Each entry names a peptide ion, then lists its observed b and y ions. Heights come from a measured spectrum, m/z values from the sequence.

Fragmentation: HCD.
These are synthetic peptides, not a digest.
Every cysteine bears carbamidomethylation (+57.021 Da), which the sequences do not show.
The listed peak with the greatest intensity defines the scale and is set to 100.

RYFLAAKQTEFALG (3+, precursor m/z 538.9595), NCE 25
189.1234 30 y2
260.1605 2 y3
320.1717 2 b2
326.1843 1 b5^2
467.2401 5 b3
489.7796 1 b8^2
540.3035 2 b9^2
580.3242 9 b4
604.8248 34 b10^2
651.3613 14 b5
678.3589 41 b11^2
713.8775 100 b12^2
722.3984 21 b6
770.4196 1 b13^2
850.4934 2 b7
978.5519 1 b8

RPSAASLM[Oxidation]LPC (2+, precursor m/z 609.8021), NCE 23
179.0485 2 y1
254.1611 1 b2
276.1013 100 y2
342.1954 1 b7^2
389.1853 11 y3
415.7131 8 b8^2
472.2551 7 b9^2
483.2674 1 b5
520.7815 6 b10^2
536.2207 1 y4
570.2994 1 b6
649.3048 1 y5
683.3835 3 b7
736.3368 1 y6
830.4189 16 b8
943.5030 90 b9

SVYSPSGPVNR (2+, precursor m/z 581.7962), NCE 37
175.1190 8 y1
187.1077 25 b2
289.1619 2 y2
350.1711 7 b3
363.6983 21 y7^2
388.2303 1 y3
407.2143 1 y8^2
437.2031 2 b4
485.2831 10 y4
542.3045 24 y5
629.3365 38 y6
726.3893 100 y7
813.4213 44 y8
976.4847 39 y9

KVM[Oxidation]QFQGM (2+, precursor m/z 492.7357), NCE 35
150.0583 100 y1
207.0798 66 y2
228.1707 4 b2
252.1360 3 b4^2
325.6702 4 b5^2
335.1384 3 y3
375.2061 17 b3
418.2102 8 b7^2
503.2646 36 b4
650.3331 22 b5
778.3916 11 b6
835.4131 6 b7

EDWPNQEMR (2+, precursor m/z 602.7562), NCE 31
175.1190 11 y1
245.0768 7 b2
306.1594 9 y2
387.6818 30 y6^2
431.1561 2 b3
435.2020 6 y3
480.7214 7 y7^2
563.2606 8 y4
677.3035 19 y5
774.3563 100 y6
960.4356 6 y7

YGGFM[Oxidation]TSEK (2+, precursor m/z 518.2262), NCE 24
147.1128 7 y1
221.0921 40 b2
276.1554 2 y2
278.1135 10 b3
363.1874 4 y3
379.6731 2 y6^2
408.1838 11 y7^2
425.1819 2 b4
436.6945 9 y8^2
464.2351 9 y4
572.2173 2 b5
611.2705 18 y5
673.2650 1 b6
758.3389 12 y6
815.3604 64 y7
872.3818 100 y8
889.3397 2 b8

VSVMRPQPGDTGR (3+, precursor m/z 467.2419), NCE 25
175.1190 1 y1
187.1077 10 b2
286.1761 1 b3
287.1625 1 b5^2
301.6483 4 y6^2
333.1881 7 y3
399.7182 1 b7^2
414.2039 1 y8^2
417.2166 1 b4
448.2150 1 y4
492.2545 5 y9^2
505.2365 1 y5
557.7747 31 y10^2
573.3177 1 b5
602.2892 7 y6
607.3090 66 y11^2
650.8250 100 y12^2
798.4291 2 b7
827.4006 2 y8

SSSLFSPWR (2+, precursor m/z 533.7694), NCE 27
175.0713 15 b2
175.1190 4 y1
262.1034 13 b3
346.6794 3 y5^2
361.1983 2 y2
375.1874 7 b4
403.2214 1 y6^2
446.7374 2 y7^2
458.2510 25 y3
490.2534 1 y8^2
522.2559 3 b5
545.2831 64 y4
609.2878 1 b6
692.3515 100 y5
805.4355 20 y6
892.4676 28 y7
979.4996 1 y8

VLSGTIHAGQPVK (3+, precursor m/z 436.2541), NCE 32
147.1128 66 y1
213.1598 44 b2
246.1812 12 y2
343.2340 82 y3
368.7086 61 y7^2
425.2507 14 y8^2
475.7745 13 y9^2
504.2853 12 y10^2
528.3140 43 y5
547.8013 88 y11^2
599.3511 94 y6
604.3433 22 y12^2
736.4100 100 y7
849.4941 12 y8